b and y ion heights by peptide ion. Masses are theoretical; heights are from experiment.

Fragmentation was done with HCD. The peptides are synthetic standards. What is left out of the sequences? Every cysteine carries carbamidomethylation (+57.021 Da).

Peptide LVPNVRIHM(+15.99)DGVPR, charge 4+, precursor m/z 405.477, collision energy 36
BEGIN PEAKS
175.119   190 "y1+"
186.124   57 "y3++"
213.160   126 "b2+"
272.172   400 "y2+"
371.240   23 "y3+"
414.195   21 "y7++"
428.262   999 "y4+"
469.582   23 "y12+++"
543.289   311 "y5+"
548.788   27 "y9++"
598.322   68 "y10++"
655.343   194 "y11++"
690.324   63 "y6+"
827.383   17 "y7+"
END PEAKS

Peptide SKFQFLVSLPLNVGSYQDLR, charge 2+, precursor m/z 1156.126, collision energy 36
BEGIN PEAKS
175.119   187 "y1+"
216.134   189 "b2+"
288.203   751 "y2+"
363.203   180 "b3+"
491.261   122 "b4+"
838.405   147 "y7+"
937.474   156 "y8+"
1261.654   999 "y11+"
1374.738   132 "y12+"
1461.770   597 "y13+"
1560.838   274 "y14+"
1673.922   202 "y15+"
END PEAKS

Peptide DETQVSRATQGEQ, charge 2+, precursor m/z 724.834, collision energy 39
BEGIN PEAKS
147.076   999 "y1+"
245.077   618 "b2+"
276.119   27 "y2+"
333.140   44 "y3+"
346.124   127 "b3+"
461.199   38 "y4+"
474.183   74 "b4+"
562.247   18 "y5+"
573.251   41 "b5+"
789.385   107 "y7+"
816.385   127 "b7+"
876.417   528 "y8+"
887.422   46 "b8+"
975.485   373 "y9+"
988.469   88 "b9+"
1103.544   136 "y10+"
1116.528   79 "b10+"
1173.549   56 "b11+"
1204.592   55 "y11+"
1302.592   60 "b12+"
END PEAKS

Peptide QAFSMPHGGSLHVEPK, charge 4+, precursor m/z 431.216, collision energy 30
BEGIN PEAKS
147.113   193 "y1+"
244.166   999 "y2+"
305.171   80 "y5++"
354.189   252 "y10+++"
373.208   33 "y3+"
386.540   505 "y11+++"
430.220   62 "y12+++"
459.231   136 "y13+++"
462.251   214 "y9++"
472.277   129 "y4+"
508.254   33 "y14+++"
530.780   534 "y10++"
579.307   435 "y11++"
609.336   92 "y5+"
688.343   137 "y13++"
866.473   18 "y8+"
923.495   236 "y9+"
END PEAKS